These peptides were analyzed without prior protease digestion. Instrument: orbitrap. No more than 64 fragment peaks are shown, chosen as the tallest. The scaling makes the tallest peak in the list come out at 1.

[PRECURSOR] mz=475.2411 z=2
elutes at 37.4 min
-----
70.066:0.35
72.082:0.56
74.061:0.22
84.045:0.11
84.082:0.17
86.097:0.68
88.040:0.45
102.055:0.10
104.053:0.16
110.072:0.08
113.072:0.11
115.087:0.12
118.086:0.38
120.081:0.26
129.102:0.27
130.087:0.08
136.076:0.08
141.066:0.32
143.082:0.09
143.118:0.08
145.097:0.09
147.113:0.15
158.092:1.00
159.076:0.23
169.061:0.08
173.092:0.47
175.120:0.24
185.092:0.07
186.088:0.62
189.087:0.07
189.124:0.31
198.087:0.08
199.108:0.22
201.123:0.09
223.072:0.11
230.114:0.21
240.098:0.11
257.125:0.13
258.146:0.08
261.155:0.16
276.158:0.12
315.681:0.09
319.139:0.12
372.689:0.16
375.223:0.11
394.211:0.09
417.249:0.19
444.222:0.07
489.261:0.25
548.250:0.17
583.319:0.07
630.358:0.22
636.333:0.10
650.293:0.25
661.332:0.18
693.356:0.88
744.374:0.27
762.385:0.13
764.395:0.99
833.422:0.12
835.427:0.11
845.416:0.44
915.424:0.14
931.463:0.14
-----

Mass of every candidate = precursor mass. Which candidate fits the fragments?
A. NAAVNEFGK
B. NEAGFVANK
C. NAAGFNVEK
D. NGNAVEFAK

The answer is C, NAAGFNVEK.

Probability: 99%
Fragment ions:
158.092 → a2
764.395 → y7
693.356 → y6
186.088 → b2
72.082 → Imm-V
129.102 → y1-H2O
120.081 → Imm-F
489.261 → y4
84.082 → Imm-K-NH3
147.113 → y1
257.125 → b3
319.139 → internal-GFN
276.158 → y2
835.427 → y8
375.223 → y3
84.045 → Imm-E-H2O
240.098 → b3-NH3
636.333 → y5
102.055 → Imm-E
258.146 → y2-H2O
169.061 → b2-NH3
130.087 → y1-NH3